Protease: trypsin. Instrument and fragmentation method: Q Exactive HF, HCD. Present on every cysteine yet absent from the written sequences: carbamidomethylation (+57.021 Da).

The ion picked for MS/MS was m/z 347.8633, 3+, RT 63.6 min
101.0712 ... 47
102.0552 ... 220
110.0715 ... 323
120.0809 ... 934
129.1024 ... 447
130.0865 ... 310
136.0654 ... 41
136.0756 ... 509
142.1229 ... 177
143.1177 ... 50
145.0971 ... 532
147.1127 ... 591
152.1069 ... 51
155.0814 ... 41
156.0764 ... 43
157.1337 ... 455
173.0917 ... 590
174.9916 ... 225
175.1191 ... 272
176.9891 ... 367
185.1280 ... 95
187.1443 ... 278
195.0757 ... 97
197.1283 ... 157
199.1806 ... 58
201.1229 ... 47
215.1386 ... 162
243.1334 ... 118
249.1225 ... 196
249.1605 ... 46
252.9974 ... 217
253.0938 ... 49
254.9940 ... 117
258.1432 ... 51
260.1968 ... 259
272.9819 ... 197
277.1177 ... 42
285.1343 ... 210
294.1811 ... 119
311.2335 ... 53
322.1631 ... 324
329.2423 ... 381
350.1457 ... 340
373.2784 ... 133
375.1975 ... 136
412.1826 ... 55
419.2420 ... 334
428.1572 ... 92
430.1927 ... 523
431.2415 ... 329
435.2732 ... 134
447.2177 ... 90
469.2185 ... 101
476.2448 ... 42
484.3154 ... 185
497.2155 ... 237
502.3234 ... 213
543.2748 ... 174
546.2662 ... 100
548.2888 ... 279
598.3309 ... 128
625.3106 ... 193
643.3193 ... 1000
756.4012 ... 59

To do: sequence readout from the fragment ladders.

For the precursor at m/z 347.8633 in charge state 3+, the neutral mass is 1040.568 Da.

y ladder (C-terminus first), start = water + proton (19.018):
y1 147.1127: +128.0949 = K
y2 294.1811: +147.0684 = F
y3 431.2415: +137.0604 = H
y4 546.2662: +115.0247 = D
y5 643.3193: +97.0531 = P
y6 756.4012: +113.0819 = L/I
From the last y ion up to MH+: 285.17 = an unread stretch

What the steps support is [gap 285.17]LPDHFK; they leave the rest open. L stands for leucine or isoleucine, which have the same mass.

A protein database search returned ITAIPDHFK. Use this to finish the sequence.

ITA weighs 285.169, for the gap of 285.17.
Total: 1040.565 Da calculated, 1040.568 Da from the precursor.

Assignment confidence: 99%
Peak assignments: 110.0715 is imm H, 120.0809 is imm F, 129.1024 is y1-H2O, 130.0865 is y1-NH3, 147.1127 is y1, 187.1443 is a2, 197.1283 is b2-H2O, 215.1386 is b2, 294.1811 is y2, 322.1631 is y5^2, 350.1457 is PDH internal, 431.2415 is y3, 497.2155 is PDHF internal, 546.2662 is y4, 625.3106 is y5-H2O, 643.3193 is y5, 756.4012 is y6